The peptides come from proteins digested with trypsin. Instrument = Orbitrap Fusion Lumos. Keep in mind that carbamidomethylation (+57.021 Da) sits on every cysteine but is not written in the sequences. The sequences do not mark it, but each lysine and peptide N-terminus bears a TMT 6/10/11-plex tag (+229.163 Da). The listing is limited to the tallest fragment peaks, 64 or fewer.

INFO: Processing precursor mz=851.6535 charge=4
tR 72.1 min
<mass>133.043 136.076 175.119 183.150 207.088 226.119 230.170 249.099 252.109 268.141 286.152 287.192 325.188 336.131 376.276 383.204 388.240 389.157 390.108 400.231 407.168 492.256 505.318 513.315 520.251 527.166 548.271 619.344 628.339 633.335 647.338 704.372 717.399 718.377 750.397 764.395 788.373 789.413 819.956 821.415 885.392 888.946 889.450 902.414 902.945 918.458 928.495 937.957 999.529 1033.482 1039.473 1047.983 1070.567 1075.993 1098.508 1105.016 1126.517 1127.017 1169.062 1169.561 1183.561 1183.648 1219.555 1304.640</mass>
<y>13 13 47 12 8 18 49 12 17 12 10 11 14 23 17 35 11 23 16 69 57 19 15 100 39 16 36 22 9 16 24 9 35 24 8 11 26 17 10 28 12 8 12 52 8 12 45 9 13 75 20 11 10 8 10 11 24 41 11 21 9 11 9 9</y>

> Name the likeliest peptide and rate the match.
GTCVAAEDQRPINYCETGLHNCDIPQR
Chance of being right: 0.99

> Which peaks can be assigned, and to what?
175.12,y1
400.23,y3
513.32,y4
628.34,y5
788.37,y6
902.41,y7
1039.47,y8
287.19,b1
388.24,b2
548.27,b3
647.34,b4
718.38,b5
789.41,b6
918.46,b7
1033.48,b8
764.40,b12^2+
821.42,b13^2+
902.95,b14^2+
1126.52,b18^2+
286.15,y2-NH3
383.20,y3-NH3
885.39,y7-NH3
619.34,a4
226.12,internal PQ
252.11,internal HN
325.19,internal PIN
390.11,internal NCD
527.17,internal HNCD
133.04,immonium C(cam)
136.08,immonium Y
230.17,cleaved tag
1127.02,b18^2+ isotope

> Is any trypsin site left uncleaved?
No, none.

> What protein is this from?
Nidogen-1 (Nid1, P10493), residues 746 to 772.

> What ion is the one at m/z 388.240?
Peak m/z 388.240 -> b2: the first 2 residues (GT), charge 1+.

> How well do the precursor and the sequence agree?
The theoretical value, m/z 851.6499, yields a relative error of +4.2 ppm.